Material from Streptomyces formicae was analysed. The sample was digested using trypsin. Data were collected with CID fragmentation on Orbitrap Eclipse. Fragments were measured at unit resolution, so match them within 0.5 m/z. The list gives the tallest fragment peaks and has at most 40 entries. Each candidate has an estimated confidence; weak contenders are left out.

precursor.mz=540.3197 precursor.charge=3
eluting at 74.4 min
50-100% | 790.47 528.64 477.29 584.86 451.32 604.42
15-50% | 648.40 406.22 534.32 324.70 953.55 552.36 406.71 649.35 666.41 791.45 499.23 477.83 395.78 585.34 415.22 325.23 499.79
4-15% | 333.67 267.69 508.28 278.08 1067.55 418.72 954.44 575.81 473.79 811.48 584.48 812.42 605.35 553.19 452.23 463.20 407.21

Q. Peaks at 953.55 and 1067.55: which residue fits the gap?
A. Gap of 114.00 observed, consistent with residue mass 114.04 for asparagine (N).

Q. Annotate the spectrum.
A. y3++ = 333.67, b4++ = 395.78, y4-NH3++ or y4-H2O++ = 406.71, y4++ = 415.22, y1 = 451.32, y1 isotope = 452.23, a2 or b5++ = 477.29, y5-H2O++ = 499.23, y5++ = 508.28, y2 = 552.36, y2 isotope = 553.19, b7-H2O++ = 575.81, b7++ = 584.86, b3 = 604.42, y3-H2O = 648.40, y3 = 666.41, b4 = 790.47, b4 isotope = 791.45, y4-H2O = 811.48, b5 = 953.55, b5 isotope = 954.44, b6 = 1067.55

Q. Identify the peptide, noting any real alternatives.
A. (tmtpro)-SLVWYNTK(tmtpro) - 0.99

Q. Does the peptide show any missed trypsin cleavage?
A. None present.

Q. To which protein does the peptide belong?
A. Alpha-glucosides-binding periplasmic protein AglE (KY5_3136, A0A291Q9P4), residues 180 to 187.